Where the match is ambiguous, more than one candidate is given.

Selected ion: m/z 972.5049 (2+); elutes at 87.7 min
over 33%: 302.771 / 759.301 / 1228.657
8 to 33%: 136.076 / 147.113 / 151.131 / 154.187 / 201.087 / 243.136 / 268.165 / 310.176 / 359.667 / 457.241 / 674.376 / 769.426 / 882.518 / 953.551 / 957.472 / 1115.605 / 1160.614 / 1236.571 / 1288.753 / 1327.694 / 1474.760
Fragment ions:
m/z 136.076: imm Y
m/z 147.113: y1
m/z 268.165: b3
m/z 310.176: y2
m/z 457.241: y3
m/z 769.426: y6
m/z 882.518: y7
m/z 953.551: y8
m/z 1228.657: y10
m/z 1327.694: y11
m/z 1474.760: y12
Leading candidate: LGPDSFVQM(ox)ALQLAFYK
Match confidence: 99%
Elemental formula: C91H138N20O25S; Theoretical neutral mass: 1942.9863 Da; Precursor mass error: +4.6 ppm; Matched intensity: 52%; Backbone bonds with an ion: 10 of 16; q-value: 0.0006

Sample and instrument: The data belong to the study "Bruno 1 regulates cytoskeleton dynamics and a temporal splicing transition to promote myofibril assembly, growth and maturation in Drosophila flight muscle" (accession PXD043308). The sample is from Drosophila melanogaster. Conditions of this sample: material: flight muscle. Peptides were generated by digestion with trypsin. How were the spectra acquired? On Q Exactive HF, using HCD.